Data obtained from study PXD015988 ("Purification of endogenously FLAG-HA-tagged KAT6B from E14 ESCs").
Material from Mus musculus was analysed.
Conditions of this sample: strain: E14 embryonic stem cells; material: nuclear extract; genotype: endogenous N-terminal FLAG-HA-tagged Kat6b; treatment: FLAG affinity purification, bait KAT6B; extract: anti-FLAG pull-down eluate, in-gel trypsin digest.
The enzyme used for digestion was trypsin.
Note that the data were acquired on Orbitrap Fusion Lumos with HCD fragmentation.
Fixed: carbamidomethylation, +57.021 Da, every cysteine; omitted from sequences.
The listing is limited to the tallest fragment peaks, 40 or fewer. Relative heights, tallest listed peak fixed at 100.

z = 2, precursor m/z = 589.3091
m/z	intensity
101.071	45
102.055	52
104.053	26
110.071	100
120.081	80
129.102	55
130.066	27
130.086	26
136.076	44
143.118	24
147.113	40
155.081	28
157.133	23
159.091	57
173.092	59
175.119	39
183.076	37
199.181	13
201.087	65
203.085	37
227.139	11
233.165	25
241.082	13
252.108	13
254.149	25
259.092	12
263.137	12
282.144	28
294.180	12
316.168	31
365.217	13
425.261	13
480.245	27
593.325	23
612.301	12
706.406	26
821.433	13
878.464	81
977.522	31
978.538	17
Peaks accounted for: 878.464 = y8; 120.081 = immonium F; 201.087 = b2; 173.092 = a2; 129.102 = y1-H2O; 102.055 = a1; 147.113 = y1; 183.076 = b2-H2O; 977.522 = y9; 282.144 = b3-H2O; 480.245 = y4; 706.406 = y6; 130.086 = y1-NH3; 593.325 = y5; 365.217 = y3; 821.433 = y7; 294.180 = y2
Peptide call: EAVGDLLDAFK
How sure: 99%
Alternative assignments: nothing close
Modified residues: none | Chemical formula: C53H84N12O18 | Monoisotopic mass: 1176.6027 Da | Precursor mass error: +0.8 ppm | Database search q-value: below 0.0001 | Protein: Eukaryotic translation initiation factor 4 gamma 1 (Eif4g1, Q6NZJ6) | Position in protein: 529-539 | Organism: Mus musculus | Precursor neutral mass: 1176.604 Da | Order not shown by the fragments: E1-A2